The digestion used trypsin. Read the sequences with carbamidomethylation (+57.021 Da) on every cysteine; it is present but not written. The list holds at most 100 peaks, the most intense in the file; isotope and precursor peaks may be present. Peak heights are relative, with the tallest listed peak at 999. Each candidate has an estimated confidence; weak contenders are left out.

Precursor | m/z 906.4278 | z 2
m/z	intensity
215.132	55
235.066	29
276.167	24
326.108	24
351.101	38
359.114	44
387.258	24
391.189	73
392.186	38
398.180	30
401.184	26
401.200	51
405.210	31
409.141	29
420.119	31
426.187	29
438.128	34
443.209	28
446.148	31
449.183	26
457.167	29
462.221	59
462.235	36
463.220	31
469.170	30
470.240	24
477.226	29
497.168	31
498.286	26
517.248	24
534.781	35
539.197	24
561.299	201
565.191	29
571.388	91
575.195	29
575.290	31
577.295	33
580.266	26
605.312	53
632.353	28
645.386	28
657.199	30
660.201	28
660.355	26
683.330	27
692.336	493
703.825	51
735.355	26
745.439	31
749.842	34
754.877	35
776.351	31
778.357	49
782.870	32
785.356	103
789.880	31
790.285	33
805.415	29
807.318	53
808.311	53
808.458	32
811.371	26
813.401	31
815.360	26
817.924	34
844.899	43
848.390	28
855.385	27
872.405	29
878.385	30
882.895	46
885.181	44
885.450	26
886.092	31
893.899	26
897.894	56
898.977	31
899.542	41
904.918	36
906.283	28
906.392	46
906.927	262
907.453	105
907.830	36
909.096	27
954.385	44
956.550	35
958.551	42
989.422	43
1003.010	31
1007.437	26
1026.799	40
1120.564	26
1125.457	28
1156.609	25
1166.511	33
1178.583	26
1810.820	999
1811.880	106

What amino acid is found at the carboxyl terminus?
It is arginine (R).

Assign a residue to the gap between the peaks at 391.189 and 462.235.
Gap 71.046: alanine (A), residue mass 71.037.

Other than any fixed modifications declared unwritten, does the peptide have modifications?
No, none.

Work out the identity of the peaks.
692.336 is y6 | 561.299 is y5 | 785.356 is y14++ | 391.189 is y3 | 897.894 is precursor-NH3++ | 807.318 is b7 | 703.825 is y13++ | 989.422 is b9-H2O | 462.235 is y4 | 790.285 is b7-NH3 | 776.351 is y14-H2O++ | 805.415 is y7 | 1007.437 is b9 | 1120.564 is y10

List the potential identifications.
EIYDNGDSLIMVATDR [0.99]

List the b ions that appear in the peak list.
b7 and b9.

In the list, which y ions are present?
y3, y4, y5, y6, y7, y10, y13 and y14.

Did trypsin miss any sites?
Zero missed sites.

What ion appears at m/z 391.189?
The annotation at m/z 391.189 is y3, which stands for the last 3 residues (TDR), charge 1+.